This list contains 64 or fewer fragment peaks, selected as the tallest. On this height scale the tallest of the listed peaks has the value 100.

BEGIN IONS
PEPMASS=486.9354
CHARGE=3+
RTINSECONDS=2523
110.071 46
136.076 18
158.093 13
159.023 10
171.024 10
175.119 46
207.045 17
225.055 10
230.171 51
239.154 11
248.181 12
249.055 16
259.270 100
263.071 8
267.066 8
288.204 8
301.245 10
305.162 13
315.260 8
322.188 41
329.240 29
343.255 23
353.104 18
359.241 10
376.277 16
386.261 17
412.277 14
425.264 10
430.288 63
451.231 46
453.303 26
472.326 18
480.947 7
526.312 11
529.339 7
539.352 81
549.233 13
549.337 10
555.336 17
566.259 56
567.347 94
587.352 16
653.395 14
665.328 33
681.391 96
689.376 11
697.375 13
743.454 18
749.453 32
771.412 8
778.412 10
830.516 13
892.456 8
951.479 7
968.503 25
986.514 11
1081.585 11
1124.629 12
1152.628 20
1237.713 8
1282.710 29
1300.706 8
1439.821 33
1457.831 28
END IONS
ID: (tmt)-VTHNLVN(deam)EFR - 99%
Theoretical neutral mass: 1457.7830 Da | Backbone bonds with an ion: 9 of 9 | Protein match: Transcriptional regulatory protein DegU (degU, P13800) | Organism: Bacillus subtilis | Stretches of unproven order: none
Peaks accounted for:
175.12 y1
322.19 y2
451.23 y3
566.26 y4
665.33 y5
778.41 y6
892.46 y7
329.24 b1
430.29 b2
567.35 b3
681.39 b4
158.09 y1-NH3
305.16 y2-NH3
549.23 y4-NH3
412.28 b2-H2O
549.34 b3-H2O
301.25 a1
539.35 a3
653.40 a4
110.07 imm H
230.17 cleaved tag

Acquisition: Source species: Bacillus subtilis PY79. Conditions of this sample: strain: PY79; material: mature spores; extract: high pH reversed-phase peptide fraction; fraction: 3. Digestion of the proteins employed trypsin. Analysis was carried out on Orbitrap Fusion.